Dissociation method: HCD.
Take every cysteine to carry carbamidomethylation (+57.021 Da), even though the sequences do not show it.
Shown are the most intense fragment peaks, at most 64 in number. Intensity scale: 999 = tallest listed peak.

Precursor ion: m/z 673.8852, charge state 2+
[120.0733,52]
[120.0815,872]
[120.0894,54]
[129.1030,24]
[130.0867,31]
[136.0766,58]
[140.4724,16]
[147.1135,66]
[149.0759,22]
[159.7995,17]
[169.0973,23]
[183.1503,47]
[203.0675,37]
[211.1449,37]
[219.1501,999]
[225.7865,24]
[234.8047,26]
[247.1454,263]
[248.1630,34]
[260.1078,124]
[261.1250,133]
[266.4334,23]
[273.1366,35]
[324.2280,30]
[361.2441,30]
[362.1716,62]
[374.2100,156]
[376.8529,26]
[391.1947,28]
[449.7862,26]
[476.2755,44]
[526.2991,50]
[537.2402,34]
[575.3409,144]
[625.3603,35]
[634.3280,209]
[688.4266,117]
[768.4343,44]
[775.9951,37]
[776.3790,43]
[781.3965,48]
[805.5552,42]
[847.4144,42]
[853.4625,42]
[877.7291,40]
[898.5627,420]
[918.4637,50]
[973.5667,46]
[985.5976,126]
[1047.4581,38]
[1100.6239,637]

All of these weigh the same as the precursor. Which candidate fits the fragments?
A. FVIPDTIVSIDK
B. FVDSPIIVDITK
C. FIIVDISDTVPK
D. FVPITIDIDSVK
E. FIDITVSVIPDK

(B)

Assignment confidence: 99%
Matched peaks:
120.08	F immonium
129.10	y(1)-H2O
130.09	y(1)-NH3
147.11	y(1)
183.15	int PI-CO
203.07	int DS
211.14	int PI
219.15	a(2)
247.15	b(2)
248.16	y(2)
324.23	int PII
361.24	y(3)
362.17	b(3)
449.79	y(8)++
476.28	y(4)
575.34	y(5)
688.43	y(6)
898.56	y(8)
985.60	y(9)
1100.62	y(10)